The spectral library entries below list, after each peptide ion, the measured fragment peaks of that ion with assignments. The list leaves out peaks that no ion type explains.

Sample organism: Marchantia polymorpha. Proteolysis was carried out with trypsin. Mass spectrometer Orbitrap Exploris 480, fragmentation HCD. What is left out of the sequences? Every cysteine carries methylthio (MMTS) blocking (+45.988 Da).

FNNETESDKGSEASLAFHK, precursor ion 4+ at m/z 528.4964
120.081	999	imm F
129.102	150	y1-H2O
130.086	38	y1-NH3
147.113	90	y1
245.091	76	b2-NH3
262.118	106	b2
266.161	76	y2-H2O
284.171	153	y2
356.171	39	int. AFH
431.239	89	y3
502.277	222	y4
615.358	101	y5
688.840	73	y13 2+
702.392	111	y6
753.365	32	y14 2+
773.431	44	y7
803.892	63	y15 2+
1046.528	68	y10
Reliability: near certain, 99%

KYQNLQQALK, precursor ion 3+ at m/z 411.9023
129.102	999	y1-H2O
130.086	505	y1-NH3
136.075	561	imm Y
147.112	899	y1
260.196	312	y2
275.141	195	b2-NH3
331.233	361	y3
420.223	209	b3
442.262	388	y4-NH3
459.291	368	y4
517.239	599	b4-NH3
534.267	361	b4
570.323	551	y5-NH3
587.351	280	y5
647.352	179	b5
Reliability: near certain, 99%

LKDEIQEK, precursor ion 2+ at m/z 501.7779
129.102	999	y1-H2O
130.086	44	y1-NH3
147.113	71	y1
225.160	23	b2-NH3
240.098	10	int. QE-H2O
242.150	31	int. IQ
242.186	36	b2
244.128	13	int. KD
245.077	71	int. DE
258.108	39	int. QE
258.144	53	y2-H2O
276.155	61	y2
357.213	22	b3
358.160	49	int. DEI
371.192	22	int. EIQ
386.203	57	y3-H2O
387.186	71	y3-NH3
404.213	74	y3
436.721	110	y7-NH3 2+
445.234	196	y7 2+
486.217	23	int. DEIQ
486.257	17	b4
517.297	82	y4
628.330	13	y5-H2O
646.340	80	y5
743.355	33	y6-H2O
744.345	35	y6-NH3
761.366	520	y6
872.437	11	y7-NH3
889.461	101	y7
Reliability: near certain, 99%